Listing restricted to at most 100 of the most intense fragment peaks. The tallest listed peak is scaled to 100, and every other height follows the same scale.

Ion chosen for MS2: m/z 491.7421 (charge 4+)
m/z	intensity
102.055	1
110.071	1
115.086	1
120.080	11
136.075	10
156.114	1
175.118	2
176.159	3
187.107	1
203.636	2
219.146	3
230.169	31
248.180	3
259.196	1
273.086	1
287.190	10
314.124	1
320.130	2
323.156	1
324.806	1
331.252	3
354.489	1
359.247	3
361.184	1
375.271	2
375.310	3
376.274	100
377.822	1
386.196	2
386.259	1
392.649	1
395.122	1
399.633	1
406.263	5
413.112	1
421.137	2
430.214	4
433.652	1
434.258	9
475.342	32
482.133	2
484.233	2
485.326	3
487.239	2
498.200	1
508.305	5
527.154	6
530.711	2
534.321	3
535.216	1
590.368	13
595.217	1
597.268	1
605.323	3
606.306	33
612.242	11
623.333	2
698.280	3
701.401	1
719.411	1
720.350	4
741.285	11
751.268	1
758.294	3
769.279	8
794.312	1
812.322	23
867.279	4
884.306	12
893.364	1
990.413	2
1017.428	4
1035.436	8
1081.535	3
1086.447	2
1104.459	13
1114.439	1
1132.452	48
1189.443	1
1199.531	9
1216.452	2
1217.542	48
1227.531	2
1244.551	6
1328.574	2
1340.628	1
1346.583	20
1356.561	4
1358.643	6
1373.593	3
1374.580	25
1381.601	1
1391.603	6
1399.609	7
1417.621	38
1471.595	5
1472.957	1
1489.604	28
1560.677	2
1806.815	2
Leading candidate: not identified

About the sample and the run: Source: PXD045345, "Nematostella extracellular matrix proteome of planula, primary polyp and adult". The sample originates from Nematostella vectensis. The peptides result from digestion with trypsin. Acquired on Q Exactive.